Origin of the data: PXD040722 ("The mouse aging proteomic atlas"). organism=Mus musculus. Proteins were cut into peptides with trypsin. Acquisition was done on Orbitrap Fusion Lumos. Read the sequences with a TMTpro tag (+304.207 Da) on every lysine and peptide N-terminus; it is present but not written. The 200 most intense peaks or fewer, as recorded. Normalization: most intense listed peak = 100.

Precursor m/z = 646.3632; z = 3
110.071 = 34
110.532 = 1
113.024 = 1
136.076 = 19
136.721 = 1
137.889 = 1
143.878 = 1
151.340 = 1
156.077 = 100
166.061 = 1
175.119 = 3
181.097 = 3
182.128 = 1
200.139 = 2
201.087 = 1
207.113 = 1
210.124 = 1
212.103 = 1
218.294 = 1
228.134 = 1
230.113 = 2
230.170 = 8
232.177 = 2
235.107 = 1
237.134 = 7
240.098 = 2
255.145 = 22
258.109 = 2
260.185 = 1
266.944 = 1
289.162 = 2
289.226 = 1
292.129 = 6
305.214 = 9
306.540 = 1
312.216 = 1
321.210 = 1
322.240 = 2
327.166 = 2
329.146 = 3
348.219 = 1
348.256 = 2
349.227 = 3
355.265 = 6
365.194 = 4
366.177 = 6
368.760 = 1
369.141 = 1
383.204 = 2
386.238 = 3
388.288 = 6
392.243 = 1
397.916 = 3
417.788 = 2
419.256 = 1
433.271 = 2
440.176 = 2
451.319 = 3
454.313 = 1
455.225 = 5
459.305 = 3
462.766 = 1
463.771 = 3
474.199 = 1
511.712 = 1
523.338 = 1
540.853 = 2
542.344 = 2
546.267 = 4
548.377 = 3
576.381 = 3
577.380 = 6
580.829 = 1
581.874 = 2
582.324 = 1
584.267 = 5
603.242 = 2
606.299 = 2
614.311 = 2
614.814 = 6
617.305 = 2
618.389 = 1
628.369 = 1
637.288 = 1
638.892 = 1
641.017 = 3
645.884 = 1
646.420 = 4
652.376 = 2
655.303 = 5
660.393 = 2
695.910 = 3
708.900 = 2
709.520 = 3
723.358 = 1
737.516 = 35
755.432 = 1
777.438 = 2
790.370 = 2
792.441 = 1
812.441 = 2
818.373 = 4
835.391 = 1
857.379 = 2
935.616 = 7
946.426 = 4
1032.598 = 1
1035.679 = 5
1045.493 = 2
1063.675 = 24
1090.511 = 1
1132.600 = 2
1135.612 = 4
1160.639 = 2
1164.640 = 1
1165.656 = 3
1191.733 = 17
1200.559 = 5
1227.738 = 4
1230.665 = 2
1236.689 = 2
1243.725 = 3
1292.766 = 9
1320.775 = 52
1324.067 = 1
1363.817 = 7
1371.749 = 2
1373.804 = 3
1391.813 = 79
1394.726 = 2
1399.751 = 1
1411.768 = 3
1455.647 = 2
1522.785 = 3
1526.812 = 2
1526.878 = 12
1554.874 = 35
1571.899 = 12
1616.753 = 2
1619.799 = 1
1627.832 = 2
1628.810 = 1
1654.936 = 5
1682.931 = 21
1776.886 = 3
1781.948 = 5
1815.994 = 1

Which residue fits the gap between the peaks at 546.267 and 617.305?
The spacing comes out at 71.038. That corresponds to alanine (A), residue mass 71.037.

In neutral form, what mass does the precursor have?
1936.068 Da, where the mass equals 3 times (m/z − 1.00728).

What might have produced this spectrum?
KPTQQEAYQVH
Probability: 99%

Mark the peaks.
y_1 (156.077), b_7 (1391.813), b_6 (1320.775), b_1 (737.516), b_8 (1554.874), imm H (110.071), b_4 (1063.675), y_2 (255.145), b_9 (1682.931), imm Y (136.076), b_5 (1191.733), a_8 (1526.878), tag ion (305.214), a_7 (1363.817), b_3 (935.616), y_2-H2O (237.134), y_3-NH3 (366.177), int YQ (292.129), y_10 (1200.559), int PTQQEA (655.303), int PTQQE (584.267), int PTQQ (455.225), a_9 (1654.936), a_4 (1035.679), y_4 (546.267), y_3-H2O (365.194), int QEA (329.146), a_1 (709.520), b_3-H2O++ (459.305), b_7-H2O (1373.804), b_2++ (417.788), int QE (258.109), b_6-NH3++ (652.376), int PTQ (327.166), int TQ (230.113), int QE-H2O (240.098), int QV-CO (200.139), y_7-NH3 (857.379), y_3 (383.204), y_5 (617.305), int QV (228.134), int AY (235.107), int AY-CO (207.113), int EA (201.087), b_4-H2O++ (523.338), int TQ-H2O (212.103)

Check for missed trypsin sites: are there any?
No.

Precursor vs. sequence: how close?
Error in ppm: +0.7 (calculated m/z 646.3627).

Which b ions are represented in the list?
b1, b2, b3, b4, b5, b6, b7, b8 and b9.

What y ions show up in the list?
y1, y2, y3, y4, y5 and y10.